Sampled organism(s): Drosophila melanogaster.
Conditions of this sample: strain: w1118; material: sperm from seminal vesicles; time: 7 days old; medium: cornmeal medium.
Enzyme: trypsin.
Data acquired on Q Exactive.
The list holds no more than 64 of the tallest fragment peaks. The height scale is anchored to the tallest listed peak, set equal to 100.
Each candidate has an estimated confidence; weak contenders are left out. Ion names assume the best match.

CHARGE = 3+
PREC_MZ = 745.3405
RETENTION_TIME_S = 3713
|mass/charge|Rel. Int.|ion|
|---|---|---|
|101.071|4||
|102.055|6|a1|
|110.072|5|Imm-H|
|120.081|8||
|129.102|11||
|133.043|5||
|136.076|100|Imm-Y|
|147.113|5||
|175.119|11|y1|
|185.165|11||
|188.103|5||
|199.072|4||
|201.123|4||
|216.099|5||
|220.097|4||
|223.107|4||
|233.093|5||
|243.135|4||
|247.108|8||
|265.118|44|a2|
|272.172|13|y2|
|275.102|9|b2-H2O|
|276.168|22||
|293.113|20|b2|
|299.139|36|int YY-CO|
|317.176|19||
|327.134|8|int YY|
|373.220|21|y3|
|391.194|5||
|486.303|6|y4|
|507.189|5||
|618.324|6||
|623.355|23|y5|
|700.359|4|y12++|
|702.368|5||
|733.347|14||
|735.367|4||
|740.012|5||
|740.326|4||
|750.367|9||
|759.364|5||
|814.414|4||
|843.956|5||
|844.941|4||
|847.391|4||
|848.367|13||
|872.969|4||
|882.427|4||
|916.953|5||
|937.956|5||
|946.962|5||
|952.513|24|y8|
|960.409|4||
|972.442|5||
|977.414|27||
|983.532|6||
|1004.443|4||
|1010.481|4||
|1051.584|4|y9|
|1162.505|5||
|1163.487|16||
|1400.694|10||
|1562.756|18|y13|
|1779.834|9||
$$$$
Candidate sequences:
1. EYYSEYSNM(ox)VDTLHITPR	0.99
Elemental formula: C98H144N24O34S
Mass error: -0.0 ppm
Backbone bonds with an ion: 10 of 17
Protein: Uncharacterized protein, isoform B (Dmel\CG15824, Q9VPV1)
Position in protein: 48-65
Taxon: Drosophila melanogaster
Observed mass: 2233.000 Da